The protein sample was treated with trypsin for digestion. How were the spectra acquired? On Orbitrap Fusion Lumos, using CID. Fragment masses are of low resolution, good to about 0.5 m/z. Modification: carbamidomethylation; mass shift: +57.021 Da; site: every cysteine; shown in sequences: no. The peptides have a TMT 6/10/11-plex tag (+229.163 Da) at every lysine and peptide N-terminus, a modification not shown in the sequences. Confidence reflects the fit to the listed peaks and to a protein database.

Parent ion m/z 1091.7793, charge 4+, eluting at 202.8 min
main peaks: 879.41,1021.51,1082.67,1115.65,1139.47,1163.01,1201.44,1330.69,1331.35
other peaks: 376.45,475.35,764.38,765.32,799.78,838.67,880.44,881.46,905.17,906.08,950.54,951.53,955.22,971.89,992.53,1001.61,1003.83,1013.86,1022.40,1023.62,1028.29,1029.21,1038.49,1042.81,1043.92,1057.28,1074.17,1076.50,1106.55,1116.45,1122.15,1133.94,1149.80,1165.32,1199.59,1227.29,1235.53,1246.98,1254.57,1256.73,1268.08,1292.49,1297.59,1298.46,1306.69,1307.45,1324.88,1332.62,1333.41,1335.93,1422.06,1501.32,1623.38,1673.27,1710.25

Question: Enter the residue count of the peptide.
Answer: Residues: 31.

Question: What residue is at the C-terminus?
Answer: It is lysine (K).

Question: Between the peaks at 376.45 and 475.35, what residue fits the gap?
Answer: Gap of 98.90 observed, consistent with residue mass 99.07 for valine (V).

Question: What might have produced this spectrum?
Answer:
1. FHSLCDKYSNVVFLEVDVDDCQDVAADCEVK, near certain

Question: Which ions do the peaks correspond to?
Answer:
1115.65  b24³⁺
1163.01  b26³⁺
1330.69  b30³⁺
1021.51  y7
879.41  y5
950.54  y6
1022.40  y7+i
1043.92  b22³⁺
955.22  b12²⁺
951.53  y6+i
1149.80  b15²⁺
1199.59  b16²⁺
764.38  y4
799.78  b16³⁺
1254.57  b28³⁺
880.44  y5+i
475.35  y2
376.45  y1
1235.53  y9
1256.73  b17²⁺
765.32  y4+i

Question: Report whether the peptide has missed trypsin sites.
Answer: 1 missed, following K7.

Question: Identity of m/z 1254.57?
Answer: The peak at m/z 1254.57 is assigned to b28³⁺, which represents the first 28 residues (FHSLCDKYSNVVFLEVDVDDCQDVAADC), charge 3+.